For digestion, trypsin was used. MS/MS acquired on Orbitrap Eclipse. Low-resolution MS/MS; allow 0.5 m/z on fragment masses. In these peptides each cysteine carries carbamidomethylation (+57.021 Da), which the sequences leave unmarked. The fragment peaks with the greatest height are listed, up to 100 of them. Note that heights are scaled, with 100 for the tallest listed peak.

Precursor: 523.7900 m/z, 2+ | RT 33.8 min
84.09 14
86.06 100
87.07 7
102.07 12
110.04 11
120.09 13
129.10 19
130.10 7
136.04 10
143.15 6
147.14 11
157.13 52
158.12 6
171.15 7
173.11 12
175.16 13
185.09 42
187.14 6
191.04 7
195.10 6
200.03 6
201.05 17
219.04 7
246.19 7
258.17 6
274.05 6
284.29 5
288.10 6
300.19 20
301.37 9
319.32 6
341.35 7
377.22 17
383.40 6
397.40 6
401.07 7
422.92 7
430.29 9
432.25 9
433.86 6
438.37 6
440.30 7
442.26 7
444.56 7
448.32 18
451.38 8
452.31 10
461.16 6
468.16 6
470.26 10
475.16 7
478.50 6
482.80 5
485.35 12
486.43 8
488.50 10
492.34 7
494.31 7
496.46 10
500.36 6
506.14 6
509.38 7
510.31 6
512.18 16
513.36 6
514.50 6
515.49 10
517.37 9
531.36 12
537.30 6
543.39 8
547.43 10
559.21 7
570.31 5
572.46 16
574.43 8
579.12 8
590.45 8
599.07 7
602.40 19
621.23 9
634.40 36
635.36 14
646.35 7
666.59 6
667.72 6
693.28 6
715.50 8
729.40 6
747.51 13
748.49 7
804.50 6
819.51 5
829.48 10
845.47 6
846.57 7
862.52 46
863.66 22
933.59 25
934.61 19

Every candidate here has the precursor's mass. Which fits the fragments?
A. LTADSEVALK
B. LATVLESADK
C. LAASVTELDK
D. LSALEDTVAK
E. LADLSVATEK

Choose E, LADLSVATEK.

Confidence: very high, 99%
Fragment ions: {"147.14": "y1 +K", "377.22": "y3 +TE", "448.32": "y4 +A", "547.43": "y5 +V", "634.40": "y6 +S", "747.51": "y7 +L", "862.52": "y8 +D", "933.59": "y9 +A", "185.09": "b2 +LA", "300.19": "b3 +D", "500.36": "b5 +LS", "129.10": "y1-18", "258.17": "y2-18", "430.29": "y4-18", "729.40": "y7-18", "845.47": "y8-17", "157.13": "a2", "635.36": "y6+i", "748.49": "y7+i", "863.66": "y8+i", "934.61": "y9+i"}